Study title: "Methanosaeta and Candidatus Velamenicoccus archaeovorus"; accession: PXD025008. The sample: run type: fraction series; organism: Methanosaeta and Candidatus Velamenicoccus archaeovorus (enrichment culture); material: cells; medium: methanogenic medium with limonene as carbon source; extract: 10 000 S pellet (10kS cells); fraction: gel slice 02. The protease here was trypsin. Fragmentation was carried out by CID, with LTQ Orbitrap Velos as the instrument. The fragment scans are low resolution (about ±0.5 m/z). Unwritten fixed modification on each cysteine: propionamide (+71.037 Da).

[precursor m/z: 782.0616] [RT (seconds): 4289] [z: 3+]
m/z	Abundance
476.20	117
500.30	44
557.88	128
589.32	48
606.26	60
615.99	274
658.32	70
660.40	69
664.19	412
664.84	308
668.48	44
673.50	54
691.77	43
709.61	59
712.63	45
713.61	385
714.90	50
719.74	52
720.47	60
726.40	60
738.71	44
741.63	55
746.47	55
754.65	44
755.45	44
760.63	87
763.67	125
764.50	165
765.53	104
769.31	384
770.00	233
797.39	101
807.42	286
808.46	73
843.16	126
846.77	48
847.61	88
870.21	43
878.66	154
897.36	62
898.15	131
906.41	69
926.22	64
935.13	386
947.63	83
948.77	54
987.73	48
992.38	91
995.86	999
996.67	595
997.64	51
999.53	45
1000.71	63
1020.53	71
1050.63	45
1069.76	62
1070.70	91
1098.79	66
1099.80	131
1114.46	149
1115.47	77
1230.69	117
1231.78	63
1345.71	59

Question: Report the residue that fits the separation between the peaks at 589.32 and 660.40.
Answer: Spacing 71.08 -> alanine (A), residue mass 71.04.

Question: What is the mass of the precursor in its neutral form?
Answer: A neutral mass of 2343.163 Da follows from (m/z − 1.00728) × 3.

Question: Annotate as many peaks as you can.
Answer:
y4: 476.20
b10²⁺: 500.30
b11²⁺: 557.88
y5: 589.32
b12²⁺: 606.26
y11²⁺: 615.99
y6: 660.40
y12-H2O²⁺ or y12-NH3²⁺: 664.84
y12²⁺: 673.50
b14²⁺: 719.74
b7: 726.40
b15-H2O²⁺: 760.63
b15²⁺: 769.31
b8: 797.39
y7: 807.42
y7+i: 808.46
b16²⁺: 843.16
b17²⁺: 878.66
y8: 906.41
b18²⁺: 935.13
b19²⁺: 992.38
b10: 999.53
y9: 1020.53
y20²⁺: 1070.70
b21²⁺: 1099.80
b11: 1114.46
b11+i: 1115.47
y11: 1230.69
y11+i: 1231.78
y12: 1345.71

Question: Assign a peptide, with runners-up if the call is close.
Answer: M(+15.99)GHALTVAMADPLNVFAIDDVK
Probability: 95%
Alternatives: none